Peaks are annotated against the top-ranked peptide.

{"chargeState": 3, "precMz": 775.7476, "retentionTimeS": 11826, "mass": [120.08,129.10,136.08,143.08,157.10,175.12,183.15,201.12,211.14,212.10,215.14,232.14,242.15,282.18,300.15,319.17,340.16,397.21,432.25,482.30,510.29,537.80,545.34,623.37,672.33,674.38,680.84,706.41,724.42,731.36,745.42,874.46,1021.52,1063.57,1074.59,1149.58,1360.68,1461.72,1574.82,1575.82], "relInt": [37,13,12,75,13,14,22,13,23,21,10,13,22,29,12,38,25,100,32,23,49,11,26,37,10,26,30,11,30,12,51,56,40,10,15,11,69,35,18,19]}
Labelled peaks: 175.12 = y1, 232.14 = y2, 319.17 = y3, 432.25 = y4, 545.34 = y5, 674.38 = y6, 745.42 = y7, 874.46 = y8, 1021.52 = y9, 1149.58 = y10, 1360.68 = y12, 680.84 = y12 2+, 1461.72 = y13, 731.36 = y13 2+, 1574.82 = y14, 143.08 = b1, 242.15 = b2, 672.33 = y12-NH3 2+, 183.15 = internal PL-CO, 201.12 = internal LS, 211.14 = internal PL, 212.10 = internal PN, 215.14 = internal IT, 282.18 = internal PLA, 300.15 = internal LAD, 340.16 = internal PNQ, 397.21 = internal PLAD, 510.29 = internal PLADI, 623.37 = internal PLADII, 120.08 = imm. F, 1575.82 = y14 M+1
Candidates:
* [Carbamyl]-VVPLADIITPNQFEAELLSGR: 0.99
PTMs: carbamylation on the N-terminus
Chemical formula: C104H169N27O33
Theoretical neutral mass: 2324.2376 Da
Precursor error: -7.2 ppm
Species: Homo sapiens
Observed mass: 2324.221 Da
Order not fixed by the main ion series: P3-I7, P10-N11

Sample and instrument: Organism of origin: Homo sapiens. Protease used: trypsin. The technique used to fragment the peptides was HCD.